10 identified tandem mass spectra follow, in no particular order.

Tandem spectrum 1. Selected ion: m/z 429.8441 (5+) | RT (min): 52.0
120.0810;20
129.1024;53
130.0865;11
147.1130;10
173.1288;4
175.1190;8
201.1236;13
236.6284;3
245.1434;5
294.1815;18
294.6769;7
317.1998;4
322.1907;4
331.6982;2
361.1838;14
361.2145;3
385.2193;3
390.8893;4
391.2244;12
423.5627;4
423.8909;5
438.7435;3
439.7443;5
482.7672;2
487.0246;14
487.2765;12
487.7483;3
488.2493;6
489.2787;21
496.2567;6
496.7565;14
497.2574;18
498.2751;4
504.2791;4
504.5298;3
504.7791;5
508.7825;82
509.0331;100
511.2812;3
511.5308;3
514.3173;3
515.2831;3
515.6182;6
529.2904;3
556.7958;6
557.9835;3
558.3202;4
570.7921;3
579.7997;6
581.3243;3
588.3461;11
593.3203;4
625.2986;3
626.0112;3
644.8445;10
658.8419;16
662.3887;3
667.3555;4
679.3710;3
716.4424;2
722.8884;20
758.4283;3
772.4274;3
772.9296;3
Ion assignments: 175.1190 -> y1 +R | 361.1838 -> y3 +AD | 489.2787 -> y4 +K | 245.1434 -> y4++ | 588.3461 -> y5 +V | 294.6769 -> y5++ | 716.4424 -> y6 +K | 581.3243 -> y11++ | 201.1236 -> b2 +LS | 236.6284 -> y4-NH3++ | 173.1288 -> a2
Leading candidate: LSGRETIARVTGGMKVKADR
Confidence in the match: 90%
Could also be: nothing close
Chemical formula: C89H161N31O28S | Cleavages seen: 7 of 19 | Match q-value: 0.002 | From protein: 40S ribosomal protein S14 (LOC113500782, A0A7E5WBC0) | Measured neutral mass: 2144.184 Da

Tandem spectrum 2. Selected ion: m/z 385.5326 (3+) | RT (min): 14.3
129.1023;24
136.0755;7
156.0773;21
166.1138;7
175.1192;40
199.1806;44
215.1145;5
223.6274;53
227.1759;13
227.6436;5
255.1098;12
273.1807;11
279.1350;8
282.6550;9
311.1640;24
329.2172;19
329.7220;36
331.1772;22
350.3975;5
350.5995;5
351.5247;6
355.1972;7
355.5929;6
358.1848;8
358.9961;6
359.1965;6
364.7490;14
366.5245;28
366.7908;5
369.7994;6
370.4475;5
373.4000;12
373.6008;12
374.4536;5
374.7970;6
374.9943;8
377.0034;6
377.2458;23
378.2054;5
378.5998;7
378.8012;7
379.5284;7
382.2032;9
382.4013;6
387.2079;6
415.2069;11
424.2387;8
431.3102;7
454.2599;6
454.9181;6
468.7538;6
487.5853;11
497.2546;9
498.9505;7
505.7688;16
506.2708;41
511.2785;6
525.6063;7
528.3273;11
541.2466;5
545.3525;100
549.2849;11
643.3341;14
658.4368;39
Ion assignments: 279.1350 -> y2 +PY | 506.2708 -> y4 +AR | 643.3341 -> y5 +H | 505.7688 -> y9++ | 549.2849 -> y10++ +S | 366.5245 -> y10+++ | 358.1848 -> b4 | 415.2069 -> b5 +G | 497.2546 -> y9-NH3++ | 379.5284 -> precursor-H2O+++ | 136.0755 -> immonium Y
Leading candidate: GSGRGPHARPY
Confidence in the match: 90%
Could also be: nothing close
Chemical formula: C49H75N19O14 | Cleavages seen: 7 of 10 | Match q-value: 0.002 | From protein: La-related protein 1-like (LOC113508673, A0A7E5X2W4) | Measured neutral mass: 1153.576 Da

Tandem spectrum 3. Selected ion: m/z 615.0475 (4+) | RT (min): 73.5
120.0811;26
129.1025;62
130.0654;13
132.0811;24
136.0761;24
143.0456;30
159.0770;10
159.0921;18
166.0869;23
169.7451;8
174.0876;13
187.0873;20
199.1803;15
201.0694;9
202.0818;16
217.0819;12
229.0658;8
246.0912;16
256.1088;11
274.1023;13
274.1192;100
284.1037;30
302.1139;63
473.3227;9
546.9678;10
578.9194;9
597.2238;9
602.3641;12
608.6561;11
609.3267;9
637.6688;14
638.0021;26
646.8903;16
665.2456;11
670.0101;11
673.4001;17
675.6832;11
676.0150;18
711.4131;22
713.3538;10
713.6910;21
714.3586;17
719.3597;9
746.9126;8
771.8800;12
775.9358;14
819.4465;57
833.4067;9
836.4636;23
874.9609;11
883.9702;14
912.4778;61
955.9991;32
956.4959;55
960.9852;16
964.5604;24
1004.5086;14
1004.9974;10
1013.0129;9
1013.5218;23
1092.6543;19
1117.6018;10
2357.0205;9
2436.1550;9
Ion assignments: 473.3227 -> y4 | 602.3641 -> y5 +E | 673.4001 -> y6 +A | 836.4636 -> y7 +Y | 964.5604 -> y8 +K | 1092.6543 -> y9 +K | 646.8903 -> y11++ +TV | 711.4131 -> y12++ +E | 775.9358 -> y13++ +E | 819.4465 -> y14++ +S | 883.9702 -> y15++ +E | 912.4778 -> y16++ +G | 608.6561 -> y16+++ | 955.9991 -> y17++ +S | 637.6688 -> y17+++ | 1013.0129 -> y18++ +N | 675.6832 -> y18+++ | 719.3597 -> y19+++ +M | 302.1139 -> b2 +DW | 129.1025 -> y1-H2O | 874.9609 -> y15-H2O++ | 1004.5086 -> y18-NH3++ | 284.1037 -> b2-H2O | 274.1192 -> a2 | 174.0876 -> int NS-CO | 202.0818 -> int NS | 217.0819 -> int ES | 246.0912 -> int MN | 274.1023 -> int SGE | 136.0761 -> immonium Y | 159.0921 -> immonium W | 638.0021 -> y17+++ isotope | 676.0150 -> y18+++ isotope | 956.4959 -> y17++ isotope
Leading candidate: DWMNSGESEETVKKYAEAVRK
Confidence in the match: 99%
Could also be: nothing close
Chemical formula: C105H165N29O37S | Cleavages seen: 15 of 20 | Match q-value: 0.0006 | From protein: 28S ribosomal protein S35, mitochondrial (LOC113508990, A0A7E5X5V2) | Measured neutral mass: 2456.161 Da

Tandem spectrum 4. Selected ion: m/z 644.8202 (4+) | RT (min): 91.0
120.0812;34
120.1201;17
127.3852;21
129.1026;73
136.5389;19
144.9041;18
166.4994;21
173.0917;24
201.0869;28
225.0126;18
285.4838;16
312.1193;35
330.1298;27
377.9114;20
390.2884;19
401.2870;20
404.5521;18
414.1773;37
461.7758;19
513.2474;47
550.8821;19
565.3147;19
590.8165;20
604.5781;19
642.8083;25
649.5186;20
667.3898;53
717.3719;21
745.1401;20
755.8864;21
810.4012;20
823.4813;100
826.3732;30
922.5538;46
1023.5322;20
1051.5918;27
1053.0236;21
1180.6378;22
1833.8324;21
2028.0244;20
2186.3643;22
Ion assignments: 401.2870 -> y3 +LLR | 667.3898 -> y5 +EH | 823.4813 -> y7 +GV | 922.5538 -> y8 +V | 461.7758 -> y8++ | 1051.5918 -> y9 +E | 1180.6378 -> y10 +E | 590.8165 -> y10++ | 810.4012 -> y22+++ | 414.1773 -> b3 +FEH | 513.2474 -> b4 +V | 826.3732 -> b7 +PSE | 173.0917 -> int AE-CO | 201.0869 -> int AE | 312.1193 -> int AEE-H2O | 330.1298 -> int AEE | 120.0812 -> immonium F
Leading candidate: FEHVPSEIGAEEAEEVGVEHLLR
Confidence in the match: 90%
Could also be: nothing close
Chemical formula: C113H174N30O39 | Cleavages seen: 10 of 22 | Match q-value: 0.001 | From protein: 26S proteasome non-ATPase regulatory subunit 7 (LOC113501489, A0A7E5WCL4) | Measured neutral mass: 2575.252 Da

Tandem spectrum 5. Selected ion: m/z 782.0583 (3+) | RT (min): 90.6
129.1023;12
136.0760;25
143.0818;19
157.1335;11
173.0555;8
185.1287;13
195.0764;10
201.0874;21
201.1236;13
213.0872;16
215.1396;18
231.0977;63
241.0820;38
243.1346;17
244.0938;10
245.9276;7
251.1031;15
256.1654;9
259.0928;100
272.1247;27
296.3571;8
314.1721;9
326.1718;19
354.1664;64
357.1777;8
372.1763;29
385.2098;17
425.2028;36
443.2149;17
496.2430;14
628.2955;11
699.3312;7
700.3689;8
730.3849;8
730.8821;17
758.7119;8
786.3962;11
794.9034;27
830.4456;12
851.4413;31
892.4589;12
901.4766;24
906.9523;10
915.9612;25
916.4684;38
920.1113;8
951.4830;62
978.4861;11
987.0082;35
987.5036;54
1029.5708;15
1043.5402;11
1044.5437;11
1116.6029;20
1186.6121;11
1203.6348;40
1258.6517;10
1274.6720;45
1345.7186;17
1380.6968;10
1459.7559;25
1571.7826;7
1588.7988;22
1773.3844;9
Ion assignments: 830.4456 -> y7 | 901.4766 -> y8 +A | 1029.5708 -> y9 +K | 1116.6029 -> y10 +S | 1203.6348 -> y11 +S | 1274.6720 -> y12 +A | 1345.7186 -> y13 +A | 1459.7559 -> y14 +N | 730.3849 -> y14++ | 1588.7988 -> y15 +E | 794.9034 -> y15++ | 851.4413 -> y16++ +I | 915.9612 -> y17++ +E | 951.4830 -> y18++ +A | 987.0082 -> y19++ +A | 1043.5402 -> y20++ +I | 259.0928 -> b2 +EE | 372.1763 -> b3 +I | 443.2149 -> b4 +A | 892.4589 -> b17++ | 173.0555 -> y2-NH3 | 1186.6121 -> y11-NH3 | 1571.7826 -> y15-NH3 | 786.3962 -> y15-NH3++ | 906.9523 -> y17-H2O++ | 978.4861 -> y19-NH3++ | 241.0820 -> b2-H2O | 354.1664 -> b3-H2O | 425.2028 -> b4-H2O | 496.2430 -> b5-H2O | 231.0977 -> a2 | 143.0818 -> int AA | 157.1335 -> int IA-CO | 185.1287 -> int IA | 201.0874 -> int AE | 215.1396 -> int EI-CO | 243.1346 -> int EI | 244.0938 -> int EN | 256.1654 -> int IAA | 272.1247 -> int AAE | 314.1721 -> int EIA | 357.1777 -> int IEN | 385.2098 -> int EIAA | 916.4684 -> y17++ isotope | 987.5036 -> y19++ isotope
Leading candidate: EEIAAEIENAASSKARIELENG
Confidence in the match: 99%
Could also be: nothing close
Chemical formula: C97H162N28O39 | Cleavages seen: 15 of 21 | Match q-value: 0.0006 | From protein: Ataxin-2-like protein (LOC113495904, A0A7E5VQT9) | Measured neutral mass: 2343.153 Da

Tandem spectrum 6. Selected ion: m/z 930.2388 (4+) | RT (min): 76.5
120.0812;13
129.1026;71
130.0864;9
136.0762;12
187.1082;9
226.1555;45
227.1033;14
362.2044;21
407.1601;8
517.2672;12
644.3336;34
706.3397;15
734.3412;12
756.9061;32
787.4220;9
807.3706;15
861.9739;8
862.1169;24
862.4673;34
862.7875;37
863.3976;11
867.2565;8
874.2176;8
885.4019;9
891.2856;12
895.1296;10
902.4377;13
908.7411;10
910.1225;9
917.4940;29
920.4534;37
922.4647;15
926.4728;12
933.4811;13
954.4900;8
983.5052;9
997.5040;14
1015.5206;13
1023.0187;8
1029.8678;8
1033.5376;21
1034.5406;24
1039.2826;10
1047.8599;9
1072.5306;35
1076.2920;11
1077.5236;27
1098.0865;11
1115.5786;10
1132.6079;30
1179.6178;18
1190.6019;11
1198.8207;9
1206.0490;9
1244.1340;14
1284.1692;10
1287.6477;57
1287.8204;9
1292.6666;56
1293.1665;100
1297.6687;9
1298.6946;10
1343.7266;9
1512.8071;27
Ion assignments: 362.2044 -> y3 +SQK | 706.3397 -> y6 +TQD | 933.4811 -> y8 +QV | 1077.5236 -> y10 +GS | 1190.6019 -> y11 +I | 1287.6477 -> y12 +P | 644.3336 -> y12++ | 1512.8071 -> y14 +PK | 756.9061 -> y14++ | 861.9739 -> y16++ +PI | 983.5052 -> y18++ +DQ | 1098.0865 -> y20++ +KT | 1179.6178 -> y21++ +Y | 1244.1340 -> y22++ +E | 1292.6666 -> y23++ +P | 862.1169 -> y23+++ | 895.1296 -> y24+++ +V | 807.3706 -> b7 | 920.4534 -> b8 +I | 1033.5376 -> b9 +L | 517.2672 -> b9++ | 1132.6079 -> b10 +V | 997.5040 -> b17++ | 129.1026 -> y1-H2O | 130.0864 -> y1-NH3 | 917.4940 -> y17-NH3++ | 1284.1692 -> y23-NH3++ | 902.4377 -> b8-H2O | 1015.5206 -> b9-H2O | 1115.5786 -> b10-NH3 | 226.1555 -> int PK | 227.1033 -> int PE | 734.3412 -> int PEYKTD | 120.0812 -> immonium F | 136.0762 -> immonium Y | 1034.5406 -> b9 isotope | 1293.1665 -> y23++ isotope
Leading candidate: DSFNKQSILVPEYKTDQPIPKPIGSQVTQDSQK via the M+2 peak
Confidence in the match: 99%
Could also be: nothing close
Chemical formula: C164H263N43O55 | Cleavages seen: 16 of 32 | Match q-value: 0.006 | From protein: Uncharacterized protein LOC113508942 isoform X1 (LOC113508942, A0A7E5X5Q3) | Measured neutral mass: 3716.926 Da (M+2 peak)

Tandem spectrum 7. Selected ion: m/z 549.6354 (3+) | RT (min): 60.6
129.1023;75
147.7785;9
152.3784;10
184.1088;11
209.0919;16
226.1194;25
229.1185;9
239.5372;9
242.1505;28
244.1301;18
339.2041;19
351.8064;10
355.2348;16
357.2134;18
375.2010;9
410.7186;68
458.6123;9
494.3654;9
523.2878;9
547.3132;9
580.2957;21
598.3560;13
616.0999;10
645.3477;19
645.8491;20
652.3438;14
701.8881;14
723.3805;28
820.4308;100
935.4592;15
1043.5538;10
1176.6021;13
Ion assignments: 652.3438 -> y5 | 723.3805 -> y6 +A | 820.4308 -> y7 +P | 410.7186 -> y7++ | 935.4592 -> y8 +D | 1176.6021 -> y10 +QL | 645.3477 -> y11++ +L | 701.8881 -> y12++ +L | 244.1301 -> b2 +DK | 357.2134 -> b3 +L | 598.3560 -> b5 +LQ | 580.2957 -> y10-NH3++ | 226.1194 -> b2-H2O | 339.2041 -> b3-H2O | 229.1185 -> int LD | 242.1505 -> int LQ | 355.2348 -> int LLQ | 645.8491 -> y11++ isotope
Leading candidate: DKLLQLDPAKRYDA via the M+1 peak
Confidence in the match: 99%
Could also be: nothing close
Chemical formula: C73H120N20O23 | Cleavages seen: 8 of 13 | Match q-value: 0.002 | From protein: Cyclin-dependent kinase 9 (LOC113505617, A0A7E5WUI6) | Measured neutral mass: 1645.884 Da (M+1 peak)

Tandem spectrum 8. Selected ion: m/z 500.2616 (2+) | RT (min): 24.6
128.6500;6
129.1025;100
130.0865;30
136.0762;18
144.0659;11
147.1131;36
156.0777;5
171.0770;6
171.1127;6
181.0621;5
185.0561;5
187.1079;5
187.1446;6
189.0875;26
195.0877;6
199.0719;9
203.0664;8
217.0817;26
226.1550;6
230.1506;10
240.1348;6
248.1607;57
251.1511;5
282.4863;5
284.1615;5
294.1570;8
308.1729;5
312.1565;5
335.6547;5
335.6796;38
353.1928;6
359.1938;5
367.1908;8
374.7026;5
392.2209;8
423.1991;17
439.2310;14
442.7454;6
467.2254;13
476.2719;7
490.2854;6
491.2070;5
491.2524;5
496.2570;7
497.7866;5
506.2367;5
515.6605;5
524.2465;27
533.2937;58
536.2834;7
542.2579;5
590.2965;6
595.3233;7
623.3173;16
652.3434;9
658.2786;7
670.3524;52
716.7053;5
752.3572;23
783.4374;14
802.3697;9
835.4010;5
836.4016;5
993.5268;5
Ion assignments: 147.1131 -> y1 +K | 248.1607 -> y2 +T | 476.2719 -> y4 +VE | 533.2937 -> y5 +G | 670.3524 -> y6 +H | 335.6796 -> y6++ | 783.4374 -> y7 +L | 392.2209 -> y7++ | 442.7454 -> y8++ +T | 217.0817 -> b2 +DT | 467.2254 -> b4 +LH | 524.2465 -> b5 +G | 623.3173 -> b6 +V | 752.3572 -> b7 +E | 129.1025 -> y1-H2O | 130.0865 -> y1-NH3 | 230.1506 -> y2-H2O | 359.1938 -> y3-H2O | 652.3434 -> y6-H2O | 199.0719 -> b2-H2O | 506.2367 -> b5-H2O | 835.4010 -> b8-H2O | 189.0875 -> a2 | 439.2310 -> a4 | 595.3233 -> a6 | 491.2524 -> precursor-H2O++ | 195.0877 -> int HG | 251.1511 -> int LH | 294.1570 -> int HGV | 308.1729 -> int LHG | 423.1991 -> int HGVE | 836.4016 -> b8-H2O isotope
Leading candidate: DTLHGVETK
Confidence in the match: 99%
Could also be: nothing close
Chemical formula: C42H70N12O16 | Cleavages seen: 8 of 8 | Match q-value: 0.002 | From protein: Cleavage and polyadenylation specificity factor subunit 6 (LOC113500207, A0A7E5W943) | Measured neutral mass: 998.509 Da

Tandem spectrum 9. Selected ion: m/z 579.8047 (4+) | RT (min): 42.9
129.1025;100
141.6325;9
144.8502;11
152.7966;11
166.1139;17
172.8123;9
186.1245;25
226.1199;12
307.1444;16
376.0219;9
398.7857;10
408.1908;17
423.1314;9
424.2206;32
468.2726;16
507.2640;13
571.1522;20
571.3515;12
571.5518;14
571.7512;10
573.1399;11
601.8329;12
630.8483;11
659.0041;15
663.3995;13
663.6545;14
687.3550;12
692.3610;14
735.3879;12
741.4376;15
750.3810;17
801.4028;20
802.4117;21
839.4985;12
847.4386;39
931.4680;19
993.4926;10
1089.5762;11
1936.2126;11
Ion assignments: 307.1444 -> y2 +C(cam)K | 408.1908 -> y3 +T | 507.2640 -> y4 +V | 750.3810 -> y7 +GSV | 847.4386 -> y8 +P | 424.2206 -> y8++ | 1089.5762 -> y11 +GGK | 601.8329 -> y12++ +I | 931.4680 -> y18++ | 659.0041 -> y19+++ +I | 735.3879 -> b14++ | 129.1025 -> y1-H2O | 226.1199 -> b2-NH3
Leading candidate: KNVIC(cam)GPC(cam)KGIGGKPGSVVTC(cam)K
Confidence in the match: 90%
Could also be: nothing close
Chemical formula: C97H170N30O29S3 | Cleavages seen: 9 of 21 | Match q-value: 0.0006 | From protein: DnaJ homolog subfamily A member 2-like (LOC113501015, A0A7E5WAV9) | Measured neutral mass: 2315.190 Da

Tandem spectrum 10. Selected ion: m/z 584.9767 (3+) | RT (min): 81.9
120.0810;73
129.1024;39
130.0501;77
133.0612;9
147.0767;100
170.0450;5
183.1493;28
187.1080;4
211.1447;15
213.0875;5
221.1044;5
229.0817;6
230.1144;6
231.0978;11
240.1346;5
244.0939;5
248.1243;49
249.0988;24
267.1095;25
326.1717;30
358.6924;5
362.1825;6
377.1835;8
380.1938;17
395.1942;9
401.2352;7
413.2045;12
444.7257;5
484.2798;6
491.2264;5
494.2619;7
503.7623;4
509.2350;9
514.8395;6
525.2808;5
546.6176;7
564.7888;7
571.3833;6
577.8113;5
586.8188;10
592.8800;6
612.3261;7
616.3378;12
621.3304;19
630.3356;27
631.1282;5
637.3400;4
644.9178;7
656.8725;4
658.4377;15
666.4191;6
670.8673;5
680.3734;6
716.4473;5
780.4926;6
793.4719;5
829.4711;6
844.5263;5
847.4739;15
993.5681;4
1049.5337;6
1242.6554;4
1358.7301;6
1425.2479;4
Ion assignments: 147.0767 -> y1 +Q | 248.1243 -> y2 +T | 395.1942 -> y3 +F | 494.2619 -> y4 +V | 267.1095 -> b2 +EH | 380.1938 -> b3 +L | 509.2350 -> b4 +E | 847.4739 -> b7 +KPI | 586.8188 -> b10++ +PID | 630.3356 -> b11++ +S | 1358.7301 -> b12 +V | 130.0501 -> y1-NH3 | 230.1144 -> y2-H2O | 231.0978 -> y2-NH3 | 377.1835 -> y3-H2O | 249.0988 -> b2-H2O | 362.1825 -> b3-H2O | 491.2264 -> b4-H2O | 358.6924 -> b6-H2O++ | 577.8113 -> b10-H2O++ | 621.3304 -> b11-H2O++ | 670.8673 -> b12-H2O++ | 183.1493 -> int PI-CO | 187.1080 -> int SV | 211.1447 -> int PI | 326.1717 -> int PID | 413.2045 -> int PIDS | 120.0810 -> immonium F
Leading candidate: EHLEKPIPIDSVFTQ
Confidence in the match: 99%
Could also be: nothing close
Chemical formula: C80H125N19O25 | Cleavages seen: 9 of 14 | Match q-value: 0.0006 | From protein: 60S ribosomal protein L3 (LOC113506956, A0A7E5WYP5) | Measured neutral mass: 1751.908 Da

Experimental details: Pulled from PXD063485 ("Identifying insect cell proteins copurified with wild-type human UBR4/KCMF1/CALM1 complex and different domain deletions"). Source organism: Trichoplusia ni. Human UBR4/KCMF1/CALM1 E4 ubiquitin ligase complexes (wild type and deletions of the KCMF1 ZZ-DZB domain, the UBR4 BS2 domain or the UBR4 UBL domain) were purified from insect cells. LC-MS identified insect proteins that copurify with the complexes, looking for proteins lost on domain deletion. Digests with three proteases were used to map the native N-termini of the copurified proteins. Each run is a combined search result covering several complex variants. The sample: strain: High Five cells; material: purified recombinant human UBR4/KCMF1/CALM1 complex with copurified insect proteins; extract: HisTrap affinity and size-exclusion purification. The proteins had been digested by Asp-N. The spectra come from Orbitrap Exploris 480, and fragmentation was by HCD.